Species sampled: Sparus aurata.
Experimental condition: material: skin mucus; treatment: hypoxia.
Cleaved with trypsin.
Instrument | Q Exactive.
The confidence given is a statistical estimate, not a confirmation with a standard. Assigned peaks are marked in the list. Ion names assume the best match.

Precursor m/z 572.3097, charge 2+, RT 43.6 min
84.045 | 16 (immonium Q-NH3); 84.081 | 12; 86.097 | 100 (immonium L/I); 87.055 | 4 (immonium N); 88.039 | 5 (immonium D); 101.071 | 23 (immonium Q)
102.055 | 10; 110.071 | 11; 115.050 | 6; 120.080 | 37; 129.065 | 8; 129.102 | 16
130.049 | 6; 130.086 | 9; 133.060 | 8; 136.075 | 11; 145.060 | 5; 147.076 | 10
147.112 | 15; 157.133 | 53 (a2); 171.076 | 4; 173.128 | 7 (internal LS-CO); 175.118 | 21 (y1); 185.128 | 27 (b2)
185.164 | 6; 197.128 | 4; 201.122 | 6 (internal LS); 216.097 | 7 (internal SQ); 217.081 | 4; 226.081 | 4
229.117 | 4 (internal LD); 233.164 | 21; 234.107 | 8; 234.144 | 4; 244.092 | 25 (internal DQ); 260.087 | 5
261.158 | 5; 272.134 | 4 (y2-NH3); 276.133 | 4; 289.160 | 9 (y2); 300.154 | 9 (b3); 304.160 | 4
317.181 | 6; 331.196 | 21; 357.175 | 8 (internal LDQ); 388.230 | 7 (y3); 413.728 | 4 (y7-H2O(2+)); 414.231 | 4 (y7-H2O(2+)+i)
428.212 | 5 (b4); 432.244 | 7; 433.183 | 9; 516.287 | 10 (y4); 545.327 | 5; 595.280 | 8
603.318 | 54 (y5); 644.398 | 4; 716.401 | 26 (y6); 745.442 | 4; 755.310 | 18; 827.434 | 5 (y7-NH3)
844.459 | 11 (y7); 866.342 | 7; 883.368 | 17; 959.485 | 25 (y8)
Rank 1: ALDQLSQVNR
How sure: 99%
Elemental formula: C47H82N16O17; Theoretical neutral mass: 1142.6044 Da; Precursor error: +0.4 ppm; Bonds covered: 8 of 9; Species: Sparus aurata; Order taken from the database: A1-L2